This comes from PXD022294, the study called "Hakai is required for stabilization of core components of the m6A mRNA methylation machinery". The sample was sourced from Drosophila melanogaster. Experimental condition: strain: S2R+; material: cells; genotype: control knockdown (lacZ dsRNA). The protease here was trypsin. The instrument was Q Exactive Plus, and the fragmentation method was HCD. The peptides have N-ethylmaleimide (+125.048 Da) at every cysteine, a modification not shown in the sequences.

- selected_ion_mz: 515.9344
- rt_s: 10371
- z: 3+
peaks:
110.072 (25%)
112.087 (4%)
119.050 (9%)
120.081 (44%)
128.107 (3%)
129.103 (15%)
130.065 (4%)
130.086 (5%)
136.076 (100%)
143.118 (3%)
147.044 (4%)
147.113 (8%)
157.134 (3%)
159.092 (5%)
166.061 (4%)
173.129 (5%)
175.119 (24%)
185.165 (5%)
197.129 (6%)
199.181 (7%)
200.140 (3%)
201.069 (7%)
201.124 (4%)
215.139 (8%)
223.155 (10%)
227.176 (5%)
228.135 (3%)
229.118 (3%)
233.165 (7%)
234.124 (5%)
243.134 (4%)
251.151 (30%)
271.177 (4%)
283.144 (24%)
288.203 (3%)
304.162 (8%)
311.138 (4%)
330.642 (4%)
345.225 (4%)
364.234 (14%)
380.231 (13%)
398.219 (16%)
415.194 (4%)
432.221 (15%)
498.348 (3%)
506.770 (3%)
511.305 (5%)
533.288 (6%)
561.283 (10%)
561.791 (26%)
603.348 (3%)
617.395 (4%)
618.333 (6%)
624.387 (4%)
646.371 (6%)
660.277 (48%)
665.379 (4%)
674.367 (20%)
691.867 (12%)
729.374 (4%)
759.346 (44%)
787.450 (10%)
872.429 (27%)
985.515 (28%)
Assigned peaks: y1+ 175.119, y2+ 304.162, y3+ 432.221, y4+ 660.277, y4++ 330.642, y5+ 759.346, y6+ 872.429, y7+ 985.515, y8++ 561.791, y9++ 618.333, y10++ 691.867, b2+ 311.138, b4+ 561.283, b5+ 674.367, b6+ 787.450, y3-NH3+ 415.194, a2+ 283.144, a4+ 533.288, a5+ 646.371, int(LI-CO) 199.181, int(LH-CO) 223.155, int(LI) 227.176, int(LH) 251.151, int(LHL) 364.234, int(FLH) 398.219, int(FLHL) 511.305, immonium H 110.072, immonium R-NH3 112.087, immonium F 120.081, immonium Y 136.076
Proposed peptide: YFLHLIVCQER (prob. 99%)
Modifications: only the fixed ones; Chemical formula: C72H108N18O18S; Error: +0.3 ppm; Bonds covered: 10 of 10; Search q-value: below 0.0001; From protein: LD33331p (Rnb, Q9VAH2); Taxon: Drosophila melanogaster; Precursor neutral mass: 1544.781 Da; Order not fixed by the main ion series: none